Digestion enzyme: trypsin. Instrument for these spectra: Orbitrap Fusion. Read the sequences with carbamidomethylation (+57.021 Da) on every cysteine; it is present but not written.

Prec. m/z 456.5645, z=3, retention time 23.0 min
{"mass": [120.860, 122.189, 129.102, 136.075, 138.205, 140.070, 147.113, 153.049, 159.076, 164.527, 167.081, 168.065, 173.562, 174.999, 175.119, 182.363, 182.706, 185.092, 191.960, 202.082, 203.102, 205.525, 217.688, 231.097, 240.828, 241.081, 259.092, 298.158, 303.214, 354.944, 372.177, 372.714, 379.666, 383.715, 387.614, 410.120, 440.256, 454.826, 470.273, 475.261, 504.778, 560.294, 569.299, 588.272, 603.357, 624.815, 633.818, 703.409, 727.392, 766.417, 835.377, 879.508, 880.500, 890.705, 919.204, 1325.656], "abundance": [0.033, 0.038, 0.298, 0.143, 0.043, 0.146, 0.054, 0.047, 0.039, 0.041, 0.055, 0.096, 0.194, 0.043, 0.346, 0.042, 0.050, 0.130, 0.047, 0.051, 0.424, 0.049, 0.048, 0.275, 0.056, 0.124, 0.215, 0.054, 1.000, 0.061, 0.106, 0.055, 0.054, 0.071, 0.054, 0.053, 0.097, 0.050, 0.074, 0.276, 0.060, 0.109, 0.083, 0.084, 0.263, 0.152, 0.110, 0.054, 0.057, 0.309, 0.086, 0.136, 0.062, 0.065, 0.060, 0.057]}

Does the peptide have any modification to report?
The answer is no.

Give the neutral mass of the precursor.
It is 1366.672 Da, since (m/z − 1.00728) × 3 gives that value.

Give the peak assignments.
175.119 y1 +R; 303.214 y2 +K; 475.261 y4 +GD; 603.357 y5 +K; 766.417 y6 +Y; 383.715 y6^2; 879.508 y7 +L; 440.256 y7^2; 504.778 y8^2 +E; 569.299 y9^2 +E; 633.818 y10^2 +E; 231.097 b2 +TE; 560.294 y9-H2O^2; 624.815 y10-H2O^2; 203.102 a2; 241.081 EE-H2O internal; 259.092 EE internal; 372.177 EEL internal; 136.075 immonium Y

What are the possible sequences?
TEEELYKGDKR
ID confidence: 99%